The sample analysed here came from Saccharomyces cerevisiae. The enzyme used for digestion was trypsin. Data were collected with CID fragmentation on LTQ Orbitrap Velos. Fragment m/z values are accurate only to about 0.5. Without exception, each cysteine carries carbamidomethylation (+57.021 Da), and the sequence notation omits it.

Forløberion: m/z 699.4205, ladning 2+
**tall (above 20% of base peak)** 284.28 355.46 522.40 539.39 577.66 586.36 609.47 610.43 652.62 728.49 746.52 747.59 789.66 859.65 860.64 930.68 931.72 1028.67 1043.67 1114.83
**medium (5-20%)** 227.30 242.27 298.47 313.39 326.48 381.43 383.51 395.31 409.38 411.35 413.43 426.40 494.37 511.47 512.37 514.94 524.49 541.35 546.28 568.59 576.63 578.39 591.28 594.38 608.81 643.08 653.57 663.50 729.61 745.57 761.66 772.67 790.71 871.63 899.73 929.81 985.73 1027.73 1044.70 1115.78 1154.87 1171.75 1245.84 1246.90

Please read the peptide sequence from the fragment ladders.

The 2+ precursor ion, m/z 699.4205, has neutral mass 1396.826 Da.

Start at 19.018 (water plus a proton) and follow the y series from the C-terminus:
y2 284.28: +265.26 = possibly H + K/Q
y3 413.43: +129.15 = E
y4 512.37: +98.94 = V
y5 609.47: +97.10 = P
y6 746.52: +137.05 = H
y7 859.65: +113.13 = L/I
y8 930.68: +71.03 = A
y9 1043.67: +112.99 = L/I
y10 1171.75: +128.08 = K/Q
Remaining mass between the last y ion and MH+: 226.08 = possibly E + P, or L/I + L/I

b series, N-terminal end first, starting from the mass of a proton (1.007):
b2 227.30: +226.29 = possibly E + P, or L/I + L/I
b3 355.46: +128.16 = K/Q
b5 539.39: +183.93 = possibly A + L/I, or P + S
b6 652.62: +113.23 = L/I
b7 789.66: +137.04 = H
b9 985.73: +196.07 = possibly P + V
b10 1114.83: +129.10 = E
b11 1245.84: +131.01 = M
Last b ion to whole peptide (MH+, less water): 133.98 = a stretch that the mass alone does not identify

Reading, N- to C-terminus: [226.29](K/Q)LALHPVEM[133.98] (unresolved stretches are given as masses). L is written for L/I.

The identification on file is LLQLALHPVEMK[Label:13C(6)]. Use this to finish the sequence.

226.29 = LL (calculated 226.168)
133.98 = K[Label:13C(6)] (calculated 134.115)
Peptide mass: 1396.821 Da (calculated).

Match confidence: near certain
Identified fragments:
227.30: b2
284.28: y2
355.46: b3
395.31: y3-18
413.43: y3
494.37: y4-18
511.47: a5
512.37: y4
522.40: b5-17 or y9(2+)
539.39: b5
577.66: y10-18(2+)
609.47: y5
610.43: y5 13C
643.08: y11(2+)
652.62: b6
653.57: b6 13C
746.52: y6
747.59: y6 13C
761.66: a7
772.67: b7-17
789.66: b7
790.71: b7 13C
859.65: y7
860.64: y7 13C
930.68: y8
931.72: y8 13C
985.73: b9
1043.67: y9
1044.70: y9 13C
1114.83: b10
1115.78: b10 13C
1154.87: y10-17
1171.75: y10
1245.84: b11